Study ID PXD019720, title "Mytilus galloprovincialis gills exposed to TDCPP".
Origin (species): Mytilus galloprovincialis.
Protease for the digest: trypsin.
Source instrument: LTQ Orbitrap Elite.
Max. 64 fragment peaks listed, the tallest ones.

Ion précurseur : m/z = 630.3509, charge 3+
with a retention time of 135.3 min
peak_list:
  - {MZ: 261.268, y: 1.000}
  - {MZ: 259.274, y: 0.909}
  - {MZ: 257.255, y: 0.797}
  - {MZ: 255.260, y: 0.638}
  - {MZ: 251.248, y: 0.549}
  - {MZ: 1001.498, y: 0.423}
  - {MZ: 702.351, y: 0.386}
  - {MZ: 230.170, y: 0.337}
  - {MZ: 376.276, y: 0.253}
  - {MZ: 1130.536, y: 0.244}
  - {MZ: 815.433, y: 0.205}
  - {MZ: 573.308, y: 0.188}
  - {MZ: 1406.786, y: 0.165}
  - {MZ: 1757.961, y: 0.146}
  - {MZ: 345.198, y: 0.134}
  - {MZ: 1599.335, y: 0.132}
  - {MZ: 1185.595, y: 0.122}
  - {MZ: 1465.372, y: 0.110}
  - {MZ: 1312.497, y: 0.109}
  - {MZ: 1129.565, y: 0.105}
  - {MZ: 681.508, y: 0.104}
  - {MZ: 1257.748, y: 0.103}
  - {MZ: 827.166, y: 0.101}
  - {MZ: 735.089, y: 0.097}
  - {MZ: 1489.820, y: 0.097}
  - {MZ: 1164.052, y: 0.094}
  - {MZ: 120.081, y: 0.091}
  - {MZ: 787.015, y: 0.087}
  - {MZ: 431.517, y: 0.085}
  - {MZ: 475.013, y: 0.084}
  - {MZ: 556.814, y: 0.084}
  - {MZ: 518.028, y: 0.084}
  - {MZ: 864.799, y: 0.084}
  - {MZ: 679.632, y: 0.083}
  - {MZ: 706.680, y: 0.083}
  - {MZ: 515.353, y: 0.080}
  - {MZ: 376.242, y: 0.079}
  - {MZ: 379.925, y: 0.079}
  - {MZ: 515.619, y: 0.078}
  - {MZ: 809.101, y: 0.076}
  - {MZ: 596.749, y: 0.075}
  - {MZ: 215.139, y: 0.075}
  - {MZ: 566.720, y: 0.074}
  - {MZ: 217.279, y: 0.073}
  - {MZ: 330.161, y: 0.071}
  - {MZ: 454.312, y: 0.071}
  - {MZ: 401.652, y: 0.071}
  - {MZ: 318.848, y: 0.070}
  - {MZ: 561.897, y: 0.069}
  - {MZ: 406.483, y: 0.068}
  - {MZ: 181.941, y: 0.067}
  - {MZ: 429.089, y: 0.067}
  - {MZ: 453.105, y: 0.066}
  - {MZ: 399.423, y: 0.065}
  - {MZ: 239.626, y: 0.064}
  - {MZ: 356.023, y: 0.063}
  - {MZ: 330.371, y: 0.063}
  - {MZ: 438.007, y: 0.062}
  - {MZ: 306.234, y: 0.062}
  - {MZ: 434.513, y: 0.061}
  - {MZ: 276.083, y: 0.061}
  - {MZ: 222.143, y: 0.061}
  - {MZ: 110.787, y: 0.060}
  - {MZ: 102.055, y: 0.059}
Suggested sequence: [+229.1629]-DIDELADEINRK[+229.1629] (confidence 0.99)
Modifications: a TMT 6/10/11-plex tag on the N-terminus and a TMT 6/10/11-plex tag on K12 | Elemental formula: C75[13C]8H139N19[15N]2O28 | Theoretical neutral mass: 1888.0308 Da | Explained intensity: 23% | Bonds covered: 7 of 11 | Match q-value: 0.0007 | Source protein: Structural maintenance of chromosomes protein (MGAL_10B028162, A0A8B6FDQ4) | Precursor neutral mass: 1888.031 Da
Peaks accounted for:
102.055,imm(E)
230.170,cleaved tag
345.198,b1
376.276,y1
515.353,y2-NH3
515.619,y11+++
573.308,b3
702.351,b4
815.433,b5
1001.498,b7
1130.536,b8